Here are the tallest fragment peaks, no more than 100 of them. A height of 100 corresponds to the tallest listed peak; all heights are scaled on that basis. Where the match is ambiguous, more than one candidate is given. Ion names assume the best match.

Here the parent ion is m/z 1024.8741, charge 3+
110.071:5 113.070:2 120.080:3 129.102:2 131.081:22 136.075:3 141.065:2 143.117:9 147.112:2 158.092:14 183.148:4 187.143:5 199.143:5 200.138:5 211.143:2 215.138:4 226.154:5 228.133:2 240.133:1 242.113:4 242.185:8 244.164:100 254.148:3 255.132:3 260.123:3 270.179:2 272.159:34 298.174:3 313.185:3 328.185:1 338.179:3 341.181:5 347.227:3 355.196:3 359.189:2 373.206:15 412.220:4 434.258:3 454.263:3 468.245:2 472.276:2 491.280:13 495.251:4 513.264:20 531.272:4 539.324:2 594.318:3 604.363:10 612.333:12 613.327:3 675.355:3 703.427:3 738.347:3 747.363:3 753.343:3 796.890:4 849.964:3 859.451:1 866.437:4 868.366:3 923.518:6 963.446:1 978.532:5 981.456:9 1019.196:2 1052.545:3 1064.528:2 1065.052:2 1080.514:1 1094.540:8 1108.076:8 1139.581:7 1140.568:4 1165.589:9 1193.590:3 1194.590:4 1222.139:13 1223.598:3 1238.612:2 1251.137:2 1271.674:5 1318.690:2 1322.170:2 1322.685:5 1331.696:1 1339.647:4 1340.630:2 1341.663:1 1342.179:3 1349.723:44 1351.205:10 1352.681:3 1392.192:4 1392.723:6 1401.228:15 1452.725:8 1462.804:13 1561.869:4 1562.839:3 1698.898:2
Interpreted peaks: 147.112 y1 +K, 347.227 y3 +SI, 434.258 y4 +S, 491.280 y5 +G, 604.363 y6 +I, 703.427 y7 +V, 923.518 y9 +GY, 1052.545 y10 +E, 1139.581 y11 +S, 1349.723 y13 +PI, 675.355 y13^2+, 1462.804 y14 +I, 1561.869 y15 +V, 849.964 y16^2+ +H, 978.532 y19^2+ +GVT, 1108.076 y22^2+ +SGD, 1165.589 y23^2+ +D, 1222.139 y24^2+ +I, 1271.674 y25^2+ +V, 1322.170 y26^2+ +T, 1401.228 y28^2+ +TG, 272.159 b2 +[+57.0215]-TL, 373.206 b3 +T, 531.272 b5 +GT, 129.102 y1-H2O, 242.185 y2-H2O, 1331.696 y13-H2O, 1342.179 y27-NH3^2+, 1392.723 y28-NH3^2+, 254.148 b2-H2O, 355.196 b3-H2O, 412.220 b4-H2O, 513.264 b5-H2O, 612.333 b6-H2O, 747.363 b15-H2O^2+, 796.890 b16-H2O^2+, 131.081 a1, 244.164 a2, 1019.196 parent-NH3^3+, 183.148 IP-CO internal, 187.143 LT-CO internal, 211.143 IP internal, 215.138 LT internal, 242.113 TGT-H2O internal, 260.123 TGT internal, 270.179 VIG internal, 298.174 PIS internal, 328.185 VID internal, 338.179 VTH internal, 359.189 TGTV internal, 110.071 imm(H), 136.075 imm(Y)
Suggested sequence: [+57.0215]-TLTGTVIDSGDGVTHVIPISEGYVIGSSIK - moderate
Neutral mass: 3071.600 Da

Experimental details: The study's record names Dictyostelium discoideum and Salmonella enterica subsp. enterica serovar Typhimurium str. 14028S. Vacuole-enriched fractions run on NuPAGE 4-12% gel, each lane cut into 10 slices, reduced, alkylated, in-gel trypsin digestion, C18 desalting; nano-LC (EASY-nLC 1000, 15 cm C18, 30 min gradient) on Q Exactive Plus, DDA top-10 HCD. Experimental condition: fraction: gel slice 6. Cleavage enzyme: trypsin. Peptide fragmentation: HCD.